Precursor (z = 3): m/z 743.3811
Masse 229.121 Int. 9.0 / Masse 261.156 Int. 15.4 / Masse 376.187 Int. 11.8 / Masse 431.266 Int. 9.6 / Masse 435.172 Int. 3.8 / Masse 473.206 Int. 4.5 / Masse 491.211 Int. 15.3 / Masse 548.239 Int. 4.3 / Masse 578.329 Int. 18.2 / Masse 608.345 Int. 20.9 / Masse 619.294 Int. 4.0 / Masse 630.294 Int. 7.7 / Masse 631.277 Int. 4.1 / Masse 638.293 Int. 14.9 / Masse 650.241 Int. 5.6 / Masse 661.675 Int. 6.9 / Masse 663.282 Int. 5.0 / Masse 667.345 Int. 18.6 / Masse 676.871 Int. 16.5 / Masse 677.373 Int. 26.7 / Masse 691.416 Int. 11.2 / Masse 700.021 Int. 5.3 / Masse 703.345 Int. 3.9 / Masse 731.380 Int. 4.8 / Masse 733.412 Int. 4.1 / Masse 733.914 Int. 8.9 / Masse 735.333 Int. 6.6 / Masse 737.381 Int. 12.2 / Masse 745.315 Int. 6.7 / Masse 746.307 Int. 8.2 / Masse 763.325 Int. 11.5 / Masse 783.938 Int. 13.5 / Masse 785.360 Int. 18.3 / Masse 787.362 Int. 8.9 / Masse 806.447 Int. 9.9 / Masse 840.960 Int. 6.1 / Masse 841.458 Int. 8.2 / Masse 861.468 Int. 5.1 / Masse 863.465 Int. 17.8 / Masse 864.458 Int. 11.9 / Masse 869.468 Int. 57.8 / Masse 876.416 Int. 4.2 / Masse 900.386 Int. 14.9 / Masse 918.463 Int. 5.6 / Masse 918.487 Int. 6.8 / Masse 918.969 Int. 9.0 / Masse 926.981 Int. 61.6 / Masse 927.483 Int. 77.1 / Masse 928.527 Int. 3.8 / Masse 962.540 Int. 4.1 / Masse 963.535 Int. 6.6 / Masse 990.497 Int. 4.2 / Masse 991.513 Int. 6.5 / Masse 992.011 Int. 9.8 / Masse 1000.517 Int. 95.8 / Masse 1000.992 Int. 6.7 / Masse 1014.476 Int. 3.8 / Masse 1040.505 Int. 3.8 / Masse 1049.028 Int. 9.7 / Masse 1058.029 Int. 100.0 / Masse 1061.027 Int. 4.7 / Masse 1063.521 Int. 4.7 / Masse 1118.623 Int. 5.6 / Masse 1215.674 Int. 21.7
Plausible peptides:
1. IDFDGNTIHPGVVGDIFGINK (confidence 99%)
Modifications: none
Elemental formula: C101H154N26O31
Theoretical neutral mass: 2227.1273 Da
Matched intensity: 81%
Bonds covered: 17 of 20
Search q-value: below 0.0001
Neutral mass: 2227.121 Da
Residues whose order the peaks leave open: G11-V12, G18-I19, N20-K21
Annotated peaks: 229.12 is b2; 261.16 is y2; 376.19 is b3; 431.27 is y4; 473.21 is b4-H2O; 491.21 is b4; 548.24 is b5; 578.33 is y5; 608.35 is y12++; 667.35 is y19+++; 676.87 is y13++; 677.37 is y13++ isotope; 691.42 is y6; 703.35 is b14-NH3++; 733.41 is y14++; 735.33 is a7; 737.38 is p-H2O+++; 745.32 is b7-H2O; 746.31 is b7-NH3; 763.33 is b7; 783.94 is y15++; 806.45 is y7; 840.96 is y16++; 841.46 is y16++ isotope; 863.47 is y8; 869.47 is y17++; 876.42 is b8; 918.46 is y18-NH3++; 918.97 is y18-NH3++ isotope; 926.98 is y18++; 927.48 is y18++ isotope; 962.54 is y9; 991.51 is y19-H2O++; 992.01 is y19-NH3++; 1000.52 is y19++; 1049.03 is y20-H2O++; 1058.03 is y20++; 1118.62 is y11; 1215.67 is y12

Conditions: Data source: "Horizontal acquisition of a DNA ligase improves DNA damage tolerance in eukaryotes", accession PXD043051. This sample is of Adineta vaga origin. Soluble protein extraction by Dounce lysis, dialysis, FASP tryptic digestion, nanoUHPLC (C18 25 cm) on timsTOF Pro (Bruker) nanoLC-MS/MS. The sample: material: whole animal soluble protein extract. The peptides result from digestion with trypsin. Instrument of acquisition: timsTOF Pro.